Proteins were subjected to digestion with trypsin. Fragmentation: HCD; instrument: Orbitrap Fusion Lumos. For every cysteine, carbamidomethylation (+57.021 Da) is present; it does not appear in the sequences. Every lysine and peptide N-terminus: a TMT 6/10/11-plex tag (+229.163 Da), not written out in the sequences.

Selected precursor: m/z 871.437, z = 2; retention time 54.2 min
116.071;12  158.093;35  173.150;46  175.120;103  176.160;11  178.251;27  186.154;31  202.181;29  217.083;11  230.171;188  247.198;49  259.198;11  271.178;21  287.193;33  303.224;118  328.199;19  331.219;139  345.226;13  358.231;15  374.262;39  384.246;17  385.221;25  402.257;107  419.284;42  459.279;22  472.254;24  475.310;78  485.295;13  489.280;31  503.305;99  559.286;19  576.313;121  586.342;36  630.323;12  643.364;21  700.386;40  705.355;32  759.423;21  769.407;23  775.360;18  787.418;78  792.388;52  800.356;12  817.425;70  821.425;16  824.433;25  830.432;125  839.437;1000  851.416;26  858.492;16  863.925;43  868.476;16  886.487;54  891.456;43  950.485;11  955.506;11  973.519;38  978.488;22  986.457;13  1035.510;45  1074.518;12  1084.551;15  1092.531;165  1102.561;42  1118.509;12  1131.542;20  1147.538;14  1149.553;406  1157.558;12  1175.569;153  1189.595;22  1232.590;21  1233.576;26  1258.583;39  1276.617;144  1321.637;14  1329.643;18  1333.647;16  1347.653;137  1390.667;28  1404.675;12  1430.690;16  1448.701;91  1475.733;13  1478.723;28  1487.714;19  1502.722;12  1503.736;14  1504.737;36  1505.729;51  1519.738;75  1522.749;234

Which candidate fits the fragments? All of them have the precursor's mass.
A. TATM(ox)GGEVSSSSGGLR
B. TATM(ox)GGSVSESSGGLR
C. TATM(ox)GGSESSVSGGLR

B fits best.

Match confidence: almost certain, 99%
Labelled peaks:
158.093 y1-NH3
175.120 y1
230.171 whole tag
271.178 y2-NH3
303.224 a1
328.199 y3-NH3
331.219 b1
345.226 y3
374.262 a2
384.246 b2-H2O
385.221 y4-NH3
402.257 b2
472.254 y5-NH3
475.310 a3
485.295 b3-H2O
489.280 y5
503.305 b3
559.286 y6-NH3
576.313 y6
586.342 b4-CH4SO
643.364 b5-CH4SO
700.386 b6-CH4SO
705.355 y7
775.360 y8-NH3
787.418 b7-CH4SO
792.388 y8
839.437 precursor-CH4SO++
851.416 b7
886.487 b8-CH4SO
891.456 y9
950.485 b8
973.519 b9-CH4SO
978.488 y10
1035.510 y11
1074.518 y12-H2O
1092.531 y12
1102.561 b10-CH4SO
1175.569 y13-CH4SO
1189.595 b11-CH4SO
1276.617 y14-CH4SO
1333.647 b13-CH4SO
1347.653 y15-CH4SO
1390.667 b14-CH4SO